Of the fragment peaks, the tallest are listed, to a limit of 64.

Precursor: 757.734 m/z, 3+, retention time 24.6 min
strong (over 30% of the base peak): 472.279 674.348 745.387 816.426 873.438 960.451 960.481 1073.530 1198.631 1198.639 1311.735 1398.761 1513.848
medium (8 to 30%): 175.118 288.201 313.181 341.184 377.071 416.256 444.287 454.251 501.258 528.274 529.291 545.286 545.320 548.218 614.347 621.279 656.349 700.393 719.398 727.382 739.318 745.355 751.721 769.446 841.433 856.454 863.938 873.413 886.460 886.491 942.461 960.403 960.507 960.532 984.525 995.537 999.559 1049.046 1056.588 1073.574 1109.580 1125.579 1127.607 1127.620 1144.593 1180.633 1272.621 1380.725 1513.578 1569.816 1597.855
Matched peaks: y1 +R 175.118 | y2 +I 288.201 | y3 +Q 416.256 | y4 +E 545.320 | y5 +E 674.348 | y6 +A 745.387 | y7 +A 816.426 | y8 +G 873.438 | y9 +S 960.481 | y10 +L 1073.574 | y11 +A 1144.593 | y13 +GA 1272.621 | y15 +QL 1513.848 | b5 472.279 | b7 +AA 614.347 | b10 +SGQ 886.460 | b11 +L 999.559 | b12 +G 1056.588 | b13 +A 1127.607 | b14 +A 1198.639 | b15 +L 1311.735 | b16 +S 1398.761 | b19 +GAA 1597.855 | y4-NH3 528.274 | y5-H2O 656.349 | y6-H2O 727.382 | y9-H2O 942.461 | y12-NH3 1198.631 | y18-NH3^2 856.454 | b4-H2O 341.184 | b5-H2O 454.251 | b13-H2O 1109.580 | b14-H2O 1180.633 | b16-H2O 1380.725 | a5 444.287 | parent-H2O^3 751.721
First choice: TGSLIAASGQLGAALSGAAEEQIR
Probability: 99%
Chemical formula: C95H163N29O35 | Calculated mass: 2270.1866 Da | Explained intensity: 65% | Stretches of unproven order: T1-I5, S8-G9

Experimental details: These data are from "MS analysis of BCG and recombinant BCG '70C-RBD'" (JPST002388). Conditions of this sample: organism: Mycobacterium bovis BCG; medium: Sauton medium; extract: SDS-PAGE gel band, in-gel trypsin digest. The sample was digested using trypsin. Spectrometer: TripleTOF 5600.